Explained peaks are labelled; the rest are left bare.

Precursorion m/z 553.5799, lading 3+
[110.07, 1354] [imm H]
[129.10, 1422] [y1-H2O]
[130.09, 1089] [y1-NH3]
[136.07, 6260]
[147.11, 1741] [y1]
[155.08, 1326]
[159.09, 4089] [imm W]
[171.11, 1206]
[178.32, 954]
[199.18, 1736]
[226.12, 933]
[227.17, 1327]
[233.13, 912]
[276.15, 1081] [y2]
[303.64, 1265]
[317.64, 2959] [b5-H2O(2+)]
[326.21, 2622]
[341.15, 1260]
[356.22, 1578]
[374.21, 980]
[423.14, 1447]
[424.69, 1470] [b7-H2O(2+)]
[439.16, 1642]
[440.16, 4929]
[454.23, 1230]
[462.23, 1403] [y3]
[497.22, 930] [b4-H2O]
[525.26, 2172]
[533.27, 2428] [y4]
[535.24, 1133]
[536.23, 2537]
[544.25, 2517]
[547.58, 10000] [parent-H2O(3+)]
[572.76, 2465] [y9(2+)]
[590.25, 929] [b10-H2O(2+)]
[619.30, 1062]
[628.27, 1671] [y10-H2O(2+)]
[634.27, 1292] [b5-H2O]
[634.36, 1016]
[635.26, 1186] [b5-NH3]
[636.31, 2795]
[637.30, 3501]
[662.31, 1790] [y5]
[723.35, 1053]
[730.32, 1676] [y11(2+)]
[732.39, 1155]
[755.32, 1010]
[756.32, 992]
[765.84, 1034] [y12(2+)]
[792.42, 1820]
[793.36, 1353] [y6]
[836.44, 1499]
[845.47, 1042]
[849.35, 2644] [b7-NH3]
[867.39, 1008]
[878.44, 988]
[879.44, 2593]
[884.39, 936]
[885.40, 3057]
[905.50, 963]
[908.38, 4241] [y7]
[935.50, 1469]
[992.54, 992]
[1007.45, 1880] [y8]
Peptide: QAWEHVDMEAWEK
Confidence: confident
Formula: C74H103N19O23S
Theoretical neutral mass: 1657.7195 Da
Error: -1.0 ppm
Share of listed intensity explained: 43%
Backbone bonds with an ion: 11 of 12
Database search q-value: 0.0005
Source protein: Acyl-CoA N-acyltransferase (FGENESH: predicted gene_7.71, A0A0K3CH26)
Position in protein: 116-128
Taxon: Rhodotorula toruloides
Order taken from the database: W3-E4

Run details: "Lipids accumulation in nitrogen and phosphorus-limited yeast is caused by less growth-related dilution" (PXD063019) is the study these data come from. Species in the dataset: Yarrowia lipolytica and Rhodotorula toruloides. Conditions of this sample: strain: IFO0880; material: cells; method: label-free data-dependent acquisition, Orbitrap Fusion Lumos. Protease used: trypsin. The experiment used HCD for fragmentation.